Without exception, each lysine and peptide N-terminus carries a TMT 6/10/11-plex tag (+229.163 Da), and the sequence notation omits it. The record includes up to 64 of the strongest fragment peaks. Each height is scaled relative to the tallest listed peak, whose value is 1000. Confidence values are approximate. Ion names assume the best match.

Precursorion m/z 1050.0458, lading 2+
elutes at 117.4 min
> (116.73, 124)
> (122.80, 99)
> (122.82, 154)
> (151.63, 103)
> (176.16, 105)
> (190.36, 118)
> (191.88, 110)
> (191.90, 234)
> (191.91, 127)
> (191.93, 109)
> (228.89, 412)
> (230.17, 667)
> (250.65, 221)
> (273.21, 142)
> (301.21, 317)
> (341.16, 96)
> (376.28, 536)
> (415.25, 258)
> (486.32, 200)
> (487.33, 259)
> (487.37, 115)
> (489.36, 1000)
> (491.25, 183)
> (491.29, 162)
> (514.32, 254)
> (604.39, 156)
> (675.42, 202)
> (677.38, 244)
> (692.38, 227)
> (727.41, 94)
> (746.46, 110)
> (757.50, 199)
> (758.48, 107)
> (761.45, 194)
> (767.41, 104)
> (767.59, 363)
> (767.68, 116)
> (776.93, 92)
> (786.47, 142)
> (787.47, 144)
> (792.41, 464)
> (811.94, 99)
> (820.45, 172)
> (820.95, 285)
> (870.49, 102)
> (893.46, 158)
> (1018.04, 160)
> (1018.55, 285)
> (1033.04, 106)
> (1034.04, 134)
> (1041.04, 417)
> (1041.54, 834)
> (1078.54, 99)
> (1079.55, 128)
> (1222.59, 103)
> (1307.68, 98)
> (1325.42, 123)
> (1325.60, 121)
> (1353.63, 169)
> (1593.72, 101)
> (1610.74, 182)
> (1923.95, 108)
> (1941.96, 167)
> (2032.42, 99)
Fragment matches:
mz,ion
376.28,y1 +K
489.36,y2 +I
604.39,y3 +D
675.42,y4 +A
746.46,y5 +A
1307.68,y10
301.21,b1 +A
415.25,b2 +N
514.32,b3 +V
677.38,b4 +Y
792.41,b5 +D
893.46,b6 +T
1078.54,b8 +AN
1353.63,b10 +QM(+15.99)
1610.74,b13 +AAD
273.21,a1
486.32,a3
1018.04,precursor-CH4SO 2+
1041.04,precursor-H2O 2+
1041.54,precursor-NH3 2+
230.17,cleaved tag
1018.55,precursor-CH4SO 2+ isotope
1079.55,b8 isotope
Sequence: ANVYDTANQM(+15.99)AADIK
Posterior probability: 99%
PTMs: oxidation on M10 | Elemental formula: C84[13C]8H149N21[15N]2O30S | Theoretical neutral mass: 2098.0771 Da | Error: -0.0 ppm | Matched intensity: 53% | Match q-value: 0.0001 | Source protein: UPF0342 protein BWR10_08440 (BWR10_08440, A0A0D6UEF9) | Residues: 2-16

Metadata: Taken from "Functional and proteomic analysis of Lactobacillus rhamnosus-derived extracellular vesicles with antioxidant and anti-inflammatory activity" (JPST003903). organism=Lacticaseibacillus rhamnosus. Recorded for this sample: strain: BS-Pro-8 (KCTC 15876BP); material: bacterial vesicles (extracellular vesicles and cell-derived vesicles, pooled); method: TMT 6-plex, nano-LC C18, Orbitrap Exploris 480; tmt channels: extracellular vesicles and cell-derived vesicles. Digestion protease: trypsin. For these spectra the fragmentation method was HCD.